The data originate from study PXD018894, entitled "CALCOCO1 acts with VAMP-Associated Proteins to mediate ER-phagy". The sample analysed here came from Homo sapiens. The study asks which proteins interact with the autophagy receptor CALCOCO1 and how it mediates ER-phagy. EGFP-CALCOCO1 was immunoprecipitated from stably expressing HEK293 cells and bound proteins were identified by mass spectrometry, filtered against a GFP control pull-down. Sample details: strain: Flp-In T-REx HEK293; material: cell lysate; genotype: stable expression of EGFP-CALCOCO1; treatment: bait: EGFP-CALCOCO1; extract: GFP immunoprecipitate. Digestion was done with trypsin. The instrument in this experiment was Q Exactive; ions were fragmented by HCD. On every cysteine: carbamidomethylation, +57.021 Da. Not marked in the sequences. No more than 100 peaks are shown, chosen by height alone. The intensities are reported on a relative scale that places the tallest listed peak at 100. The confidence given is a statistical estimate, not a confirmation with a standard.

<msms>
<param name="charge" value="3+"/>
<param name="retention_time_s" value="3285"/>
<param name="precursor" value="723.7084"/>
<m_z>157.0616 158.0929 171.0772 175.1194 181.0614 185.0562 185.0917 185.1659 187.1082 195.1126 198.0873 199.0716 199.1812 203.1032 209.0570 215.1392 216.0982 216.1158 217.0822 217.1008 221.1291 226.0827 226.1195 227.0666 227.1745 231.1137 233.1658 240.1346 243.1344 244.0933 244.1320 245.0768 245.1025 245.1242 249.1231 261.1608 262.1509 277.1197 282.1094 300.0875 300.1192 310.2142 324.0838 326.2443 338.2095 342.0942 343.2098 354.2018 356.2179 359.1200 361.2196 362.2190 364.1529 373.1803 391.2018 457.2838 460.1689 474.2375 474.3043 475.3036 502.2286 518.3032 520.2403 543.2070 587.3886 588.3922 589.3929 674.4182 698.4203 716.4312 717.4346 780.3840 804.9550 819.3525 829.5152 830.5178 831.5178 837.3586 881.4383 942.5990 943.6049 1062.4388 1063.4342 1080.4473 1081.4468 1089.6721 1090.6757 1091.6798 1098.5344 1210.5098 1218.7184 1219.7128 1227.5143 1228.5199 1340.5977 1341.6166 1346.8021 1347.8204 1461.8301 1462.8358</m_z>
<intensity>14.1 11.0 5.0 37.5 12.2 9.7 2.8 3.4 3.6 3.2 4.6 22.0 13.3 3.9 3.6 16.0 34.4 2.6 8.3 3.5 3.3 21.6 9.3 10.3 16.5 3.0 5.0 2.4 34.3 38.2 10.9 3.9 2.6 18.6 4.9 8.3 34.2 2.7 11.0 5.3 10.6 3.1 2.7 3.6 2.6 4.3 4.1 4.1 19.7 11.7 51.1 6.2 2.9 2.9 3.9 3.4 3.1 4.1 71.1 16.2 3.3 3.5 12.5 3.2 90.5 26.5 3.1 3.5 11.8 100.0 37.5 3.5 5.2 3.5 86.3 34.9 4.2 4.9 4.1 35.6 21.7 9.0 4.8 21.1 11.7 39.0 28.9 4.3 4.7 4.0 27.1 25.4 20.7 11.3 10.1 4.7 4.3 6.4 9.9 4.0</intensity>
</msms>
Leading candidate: NEDTTFDKEFLLELLVSR
ID confidence: almost certain
Other candidates: none close
Mods: none; Precursor mass error: +1.5 ppm; Explained intensity: 87%; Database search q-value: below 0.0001; From protein: RNA helicase aquarius (AQR, O60306); Taxon: Homo sapiens; Neutral mass: 2168.103 Da
Explained peaks: 158.0929 = y1-NH3; 175.1194 = y1; 185.0917 = int TT-H2O; 187.1082 = int VS; 199.0716 = int DT-H2O; 199.1812 = int LL-CO; 203.1032 = int TT; 215.1392 = int LE-CO; 216.0982 = a2; 217.0822 = int DT; 217.1008 = a2 13C; 221.1291 = int TF-CO; 226.0827 = b2-H2O; 227.0666 = b2-NH3; 227.1745 = int LL; 231.1137 = int TF-H2O; 233.1658 = int FL-CO; 243.1344 = int LE; 244.0933 = b2; 245.0768 = int ED; 245.1242 = y2-NH3; 249.1231 = int TF; 261.1608 = int FL; 262.1509 = y2; 277.1197 = int EF; 326.2443 = int LLV; 338.2095 = int LLE-H2O; 342.0942 = b3-NH3; 343.2098 = y3-H2O; 356.2179 = int LLE; 359.1200 = b3; 361.2196 = y3; 364.1529 = int TFD; 460.1689 = b4; 474.3043 = y4; 475.3036 = y4 13C; 520.2403 = int FDKE; 543.2070 = b5-H2O; 587.3886 = y5; 588.3922 = y5 13C; 589.3929 = y5 13C2; 698.4203 = y6-H2O; 716.4312 = y6; 717.4346 = y6 13C; 804.9550 = y13++; 829.5152 = y7; 830.5178 = y7 13C; 831.5178 = y7 13C2; 942.5990 = y8; 943.6049 = y8 13C; 1062.4388 = b9-H2O; 1063.4342 = b9-H2O 13C; 1080.4473 = b9; 1081.4468 = b9 13C; 1089.6721 = y9; 1090.6757 = y9 13C; 1091.6798 = y9 13C2; 1218.7184 = y10; 1219.7128 = y10 13C; 1227.5143 = b10; 1228.5199 = b10 13C; 1340.5977 = b11; 1346.8021 = y11; 1461.8301 = y12; 1462.8358 = y12 13C